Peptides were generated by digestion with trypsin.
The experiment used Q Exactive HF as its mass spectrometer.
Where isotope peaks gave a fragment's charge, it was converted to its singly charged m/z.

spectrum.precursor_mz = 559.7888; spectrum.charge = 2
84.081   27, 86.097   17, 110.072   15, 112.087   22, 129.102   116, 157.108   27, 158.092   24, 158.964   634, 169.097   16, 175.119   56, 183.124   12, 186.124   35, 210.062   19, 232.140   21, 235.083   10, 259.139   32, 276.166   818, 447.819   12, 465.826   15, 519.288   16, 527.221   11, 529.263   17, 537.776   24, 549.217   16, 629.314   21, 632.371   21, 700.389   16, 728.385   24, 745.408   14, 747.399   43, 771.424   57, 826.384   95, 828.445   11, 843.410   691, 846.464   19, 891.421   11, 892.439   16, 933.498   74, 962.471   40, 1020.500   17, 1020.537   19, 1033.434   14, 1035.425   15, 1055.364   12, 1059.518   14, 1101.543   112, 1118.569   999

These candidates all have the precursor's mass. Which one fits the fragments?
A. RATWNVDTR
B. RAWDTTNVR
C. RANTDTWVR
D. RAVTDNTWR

A. Looking at matched b and y ions, we get 6 for A, 3 for B, 3 for C and 3 for D.

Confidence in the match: very strong
Identified fragments: immonium R-NH3 (112.087), y1-H2O (157.108), y1-NH3 (158.092), y1 (175.119), y2-NH3 (259.139), y2 (276.166), b5 (629.314), a6 (700.389), b6 (728.385), b7-NH3 (826.384), b7 (843.410), y8 (962.471), p (1118.569)